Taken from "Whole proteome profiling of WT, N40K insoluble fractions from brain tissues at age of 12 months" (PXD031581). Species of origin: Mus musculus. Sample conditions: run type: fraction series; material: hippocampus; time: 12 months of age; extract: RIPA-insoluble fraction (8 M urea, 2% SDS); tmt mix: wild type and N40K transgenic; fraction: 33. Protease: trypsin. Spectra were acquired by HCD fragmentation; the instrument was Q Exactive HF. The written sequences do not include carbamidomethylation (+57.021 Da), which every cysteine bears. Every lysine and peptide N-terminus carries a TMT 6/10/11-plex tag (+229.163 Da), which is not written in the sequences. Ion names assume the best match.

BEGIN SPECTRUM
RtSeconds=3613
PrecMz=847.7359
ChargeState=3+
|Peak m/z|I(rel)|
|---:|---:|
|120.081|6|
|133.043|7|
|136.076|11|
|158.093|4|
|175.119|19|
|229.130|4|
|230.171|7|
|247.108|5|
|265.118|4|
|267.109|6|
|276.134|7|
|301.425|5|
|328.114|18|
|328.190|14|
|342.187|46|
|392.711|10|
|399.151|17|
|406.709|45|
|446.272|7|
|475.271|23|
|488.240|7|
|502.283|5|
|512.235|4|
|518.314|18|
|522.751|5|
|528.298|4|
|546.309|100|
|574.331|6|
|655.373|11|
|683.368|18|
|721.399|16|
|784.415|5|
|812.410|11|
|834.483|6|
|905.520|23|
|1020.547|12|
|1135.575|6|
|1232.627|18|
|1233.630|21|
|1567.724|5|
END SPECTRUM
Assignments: 120.081 is imm F, 133.043 is imm C(cam), 136.076 is imm Y, 158.093 is y1-NH3, 175.119 is y1, 229.130 is y2-NH3, 230.171 is tag ion, 267.109 is int HE, 276.134 is int FQ, 328.114 is int PDD, 342.187 is b5(2+), 399.151 is int PDDA, 406.709 is b6(2+), 446.272 is y4, 475.271 is b3, 488.240 is b7(2+), 512.235 is int PDDAI, 518.314 is a4, 522.751 is b8-H2O(2+), 528.298 is b4-H2O, 546.309 is b4, 574.331 is y5, 655.373 is a5, 683.368 is b5, 721.399 is y6, 784.415 is a6, 812.410 is b6, 834.483 is y7, 905.520 is y8, 1020.547 is y9, 1135.575 is y10, 1232.627 is y11, 1233.630 is y11+i
Interpretation: SGTAHEYSSCPDDAIFQSLAR
Probability: 99%
Other candidates: none
Calculated monoisotopic mass: 2540.1805 Da
Error: +2.1 ppm
Intensity explained: 92%